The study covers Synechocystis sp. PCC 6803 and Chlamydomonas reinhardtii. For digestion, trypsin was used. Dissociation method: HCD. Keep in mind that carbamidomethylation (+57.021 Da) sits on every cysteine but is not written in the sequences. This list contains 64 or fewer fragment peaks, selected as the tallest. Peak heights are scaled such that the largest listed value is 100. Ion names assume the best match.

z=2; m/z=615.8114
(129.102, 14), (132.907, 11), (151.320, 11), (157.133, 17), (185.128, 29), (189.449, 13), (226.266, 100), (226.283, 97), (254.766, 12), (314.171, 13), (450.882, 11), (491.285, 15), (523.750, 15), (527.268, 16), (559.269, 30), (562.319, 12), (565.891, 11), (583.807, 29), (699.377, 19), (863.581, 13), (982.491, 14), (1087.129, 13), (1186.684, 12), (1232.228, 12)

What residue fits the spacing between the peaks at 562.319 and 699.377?
Gap 137.058: histidine (H), residue mass 137.059.

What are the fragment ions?
491.285 [y5] | 562.319 [y6 +A] | 699.377 [y7 +H] | 523.750 [y10^2 +EAM[Oxidation]] | 559.269 [y11^2 +A] | 185.128 [b2 +LA] | 314.171 [b3 +E] | 129.102 [y1-H2O] | 982.491 [y10-CH4SO] | 527.268 [y11-CH4SO^2] | 157.133 [a2]

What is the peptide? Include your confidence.
LAEAM[Oxidation]HAVTSGK - confident, 99%

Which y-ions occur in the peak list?
y5, y6, y7, y10 and y11.

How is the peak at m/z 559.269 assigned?
m/z 559.269 corresponds to y11^2, i.e. the last 11 residues (AEAMHAVTSGK), charge 2+.